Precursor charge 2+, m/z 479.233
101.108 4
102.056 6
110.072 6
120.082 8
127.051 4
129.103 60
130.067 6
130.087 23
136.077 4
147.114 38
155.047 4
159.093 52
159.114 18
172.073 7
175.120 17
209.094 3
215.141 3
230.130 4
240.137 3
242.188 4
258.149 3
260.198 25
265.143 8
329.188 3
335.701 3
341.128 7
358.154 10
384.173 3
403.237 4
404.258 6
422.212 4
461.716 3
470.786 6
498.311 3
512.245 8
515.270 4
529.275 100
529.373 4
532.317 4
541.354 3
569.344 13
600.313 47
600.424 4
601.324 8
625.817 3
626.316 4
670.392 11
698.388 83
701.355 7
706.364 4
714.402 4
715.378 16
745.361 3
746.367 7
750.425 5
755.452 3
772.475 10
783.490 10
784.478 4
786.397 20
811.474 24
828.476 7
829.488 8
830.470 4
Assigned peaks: 529.275 (y4), 159.093 (immonium W), 600.313 (y5), 786.397 (y6), 175.120 (y1), 358.154 (b3), 512.245 (y4-NH3), 265.143 (y4(2+)), 341.128 (b3-NH3), 172.073 (b2), 102.056 (immonium E), 155.047 (b2-NH3)
Interpretation: GNWAPQER (prob. 0.98)
Modified residues: none
Protein match: Alpha-glucosidase 2 (DEACI_0580, A0A8S0W849)
Protein positions: 728-735
Organism: Acididesulfobacillus acetoxydans
Neutral mass: 956.451 Da
Residues the ladder does not order: G1-N2, P5-E7

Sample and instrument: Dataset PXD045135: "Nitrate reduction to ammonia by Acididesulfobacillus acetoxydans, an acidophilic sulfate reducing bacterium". The origin of the sample is Acididesulfobacillus acetoxydans. Sample details: strain: DSM 29876; material: cells; medium: anoxic basal medium with glycerol and yeast extract; time: mid-exponential phase; treatment: nitrate as electron acceptor (20 mM nitrate). Peptides were generated by digestion with trypsin. Acquired on Orbitrap Exploris 480 with HCD.